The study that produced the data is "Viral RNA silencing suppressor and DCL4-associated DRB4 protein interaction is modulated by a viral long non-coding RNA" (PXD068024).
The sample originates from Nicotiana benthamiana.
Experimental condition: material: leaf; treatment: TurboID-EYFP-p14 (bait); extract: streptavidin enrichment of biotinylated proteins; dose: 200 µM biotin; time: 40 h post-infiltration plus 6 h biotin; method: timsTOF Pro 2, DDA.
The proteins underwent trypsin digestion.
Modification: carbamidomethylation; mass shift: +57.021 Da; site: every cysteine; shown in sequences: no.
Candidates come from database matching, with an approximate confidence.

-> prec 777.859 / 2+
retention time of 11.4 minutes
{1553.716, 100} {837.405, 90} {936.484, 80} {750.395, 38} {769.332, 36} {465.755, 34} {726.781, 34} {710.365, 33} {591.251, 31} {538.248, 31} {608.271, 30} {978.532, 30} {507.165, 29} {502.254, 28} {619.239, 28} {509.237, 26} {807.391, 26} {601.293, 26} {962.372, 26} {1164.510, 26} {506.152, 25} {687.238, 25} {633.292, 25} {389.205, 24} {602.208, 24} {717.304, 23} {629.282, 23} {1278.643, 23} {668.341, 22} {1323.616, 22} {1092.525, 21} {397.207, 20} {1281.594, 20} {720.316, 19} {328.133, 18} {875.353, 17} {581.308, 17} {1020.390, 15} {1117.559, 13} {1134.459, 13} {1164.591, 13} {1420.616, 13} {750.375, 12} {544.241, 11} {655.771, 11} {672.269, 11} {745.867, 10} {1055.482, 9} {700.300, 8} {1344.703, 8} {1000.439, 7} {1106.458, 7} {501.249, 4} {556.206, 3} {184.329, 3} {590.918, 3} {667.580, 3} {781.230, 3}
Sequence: M[+15.9949]ENDLVSSSSGSVAR, probable, 90%
Molecular formula: C60H103N19O27S; Calculated mass: 1553.6992 Da; Matched intensity: 29%; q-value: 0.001; Measured neutral mass: 1553.703 Da
Assignments:
ion	m/z
b4	506.152
b5-NH3	602.208
b5	619.239
b6-H2O	700.300
y8	750.375
precursor-NH3²⁺	769.332
y9	837.405
b8-NH3	875.353
y10	936.484
b9-NH3	962.372
y12	1164.591
y13	1278.643